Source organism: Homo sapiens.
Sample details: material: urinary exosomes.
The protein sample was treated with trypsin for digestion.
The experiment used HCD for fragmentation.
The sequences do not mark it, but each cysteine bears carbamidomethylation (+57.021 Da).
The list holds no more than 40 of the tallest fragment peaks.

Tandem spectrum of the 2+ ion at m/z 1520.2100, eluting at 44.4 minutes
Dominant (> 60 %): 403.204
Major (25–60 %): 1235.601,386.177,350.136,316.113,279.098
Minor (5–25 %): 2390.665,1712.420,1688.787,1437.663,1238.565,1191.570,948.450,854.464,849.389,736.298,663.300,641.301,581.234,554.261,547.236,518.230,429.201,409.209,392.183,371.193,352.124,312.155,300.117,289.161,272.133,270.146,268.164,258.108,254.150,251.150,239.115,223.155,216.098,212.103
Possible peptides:
* ALYDAELSQMQTHISDTSVVLSMDNNR as its M+1 isotope, probable
Formula: C126H204N36O47S2 | Monoisotopic mass: 3037.4121 Da | Backbone bonds with an ion: 10 of 26 | Measured neutral mass: 3038.405 Da (M+1 peak) | Order not fixed by the main ion series: A1-E6, L7-I14, T17-V19, S22-M23, N26-R27
Peak assignments: [(216.098, "internal-SQ"), (223.155, "internal-HI-CO"), (239.115, "internal-TH"), (251.150, "internal-HI"), (272.133, "y2-NH3"), (279.098, "internal-YD"), (289.161, "y2"), (316.113, "internal-DAE"), (350.136, "internal-YDA"), (386.177, "y3-NH3"), (392.183, "internal-LYD"), (403.204, "y3"), (518.230, "y4"), (663.300, "b6"), (736.298, "y6"), (849.389, "y7"), (948.450, "y8"), (1235.601, "y11"), (1437.663, "y13"), (1688.787, "b15")]